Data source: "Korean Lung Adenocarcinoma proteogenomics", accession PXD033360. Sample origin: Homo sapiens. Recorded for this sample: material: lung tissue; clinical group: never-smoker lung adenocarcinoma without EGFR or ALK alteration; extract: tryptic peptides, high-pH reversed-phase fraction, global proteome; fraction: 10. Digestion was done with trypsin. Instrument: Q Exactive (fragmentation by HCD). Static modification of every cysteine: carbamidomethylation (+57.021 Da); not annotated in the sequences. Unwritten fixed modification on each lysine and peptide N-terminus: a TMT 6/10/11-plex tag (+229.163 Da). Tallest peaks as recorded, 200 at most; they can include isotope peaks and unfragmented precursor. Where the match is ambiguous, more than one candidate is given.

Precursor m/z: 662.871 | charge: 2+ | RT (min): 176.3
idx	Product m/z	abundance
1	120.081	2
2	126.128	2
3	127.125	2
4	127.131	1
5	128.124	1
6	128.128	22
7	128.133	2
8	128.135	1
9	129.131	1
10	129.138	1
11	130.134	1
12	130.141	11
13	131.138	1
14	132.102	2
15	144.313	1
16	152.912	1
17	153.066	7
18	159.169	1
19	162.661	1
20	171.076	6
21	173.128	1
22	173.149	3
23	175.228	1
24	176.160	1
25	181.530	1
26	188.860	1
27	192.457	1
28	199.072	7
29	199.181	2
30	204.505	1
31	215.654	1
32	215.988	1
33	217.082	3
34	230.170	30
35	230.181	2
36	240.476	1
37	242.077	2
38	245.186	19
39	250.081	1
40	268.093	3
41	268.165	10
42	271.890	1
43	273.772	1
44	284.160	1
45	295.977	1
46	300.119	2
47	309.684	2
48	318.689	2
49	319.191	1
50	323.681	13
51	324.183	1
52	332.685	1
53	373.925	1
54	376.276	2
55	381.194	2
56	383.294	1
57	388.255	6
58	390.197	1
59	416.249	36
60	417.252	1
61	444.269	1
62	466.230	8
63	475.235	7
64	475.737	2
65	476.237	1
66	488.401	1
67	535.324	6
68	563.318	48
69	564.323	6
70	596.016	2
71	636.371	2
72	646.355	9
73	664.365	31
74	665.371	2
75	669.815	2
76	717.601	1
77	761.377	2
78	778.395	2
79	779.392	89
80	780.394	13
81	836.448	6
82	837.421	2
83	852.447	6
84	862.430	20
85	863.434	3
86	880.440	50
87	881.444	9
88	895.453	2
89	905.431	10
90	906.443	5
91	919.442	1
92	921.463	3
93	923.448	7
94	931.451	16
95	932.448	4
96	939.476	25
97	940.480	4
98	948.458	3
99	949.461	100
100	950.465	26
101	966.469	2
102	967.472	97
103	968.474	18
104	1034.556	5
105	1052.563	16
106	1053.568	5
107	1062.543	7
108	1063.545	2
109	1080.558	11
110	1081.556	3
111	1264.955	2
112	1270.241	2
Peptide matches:
1. WFTDTSIIL (prob. 99%)
PTMs: only the fixed ones
Formula: C61[13C]4H98N11[15N]O17
Share of listed intensity explained: 77%
Cleavage: one end was not made by the enzyme
Residues the ladder does not order: T3-D4
Peak identities: [(120.081, "Imm-F"), (126.128, "reporter ion"), (127.125, "reporter ion"), (127.131, "reporter ion"), (128.124, "reporter ion"), (128.128, "reporter ion"), (128.133, "reporter ion"), (128.135, "reporter ion"), (129.131, "reporter ion"), (129.138, "reporter ion"), (130.134, "reporter ion"), (130.141, "reporter ion"), (131.138, "reporter ion"), (132.102, "y1"), (199.072, "int(TD-18)"), (217.082, "int(TD)"), (230.170, "intact tag"), (245.186, "y2"), (388.255, "a1"), (416.249, "b1"), (417.252, "b1+i"), (535.324, "a2"), (563.318, "b2"), (564.323, "b2+i"), (636.371, "a3"), (646.355, "b3-18"), (761.377, "b4-18"), (779.392, "b4"), (780.394, "b4+i"), (852.447, "a5"), (862.430, "b5-18"), (863.434, "b5-18+i"), (880.440, "b5"), (881.444, "b5+i"), (939.476, "a6"), (940.480, "a6+i"), (949.461, "b6-18"), (950.465, "b6-18+i"), (967.472, "b6"), (968.474, "b6+i"), (1052.563, "a7"), (1053.568, "a7+i"), (1062.543, "b7-18"), (1063.545, "b7-18+i"), (1080.558, "b7"), (1081.556, "b7+i")]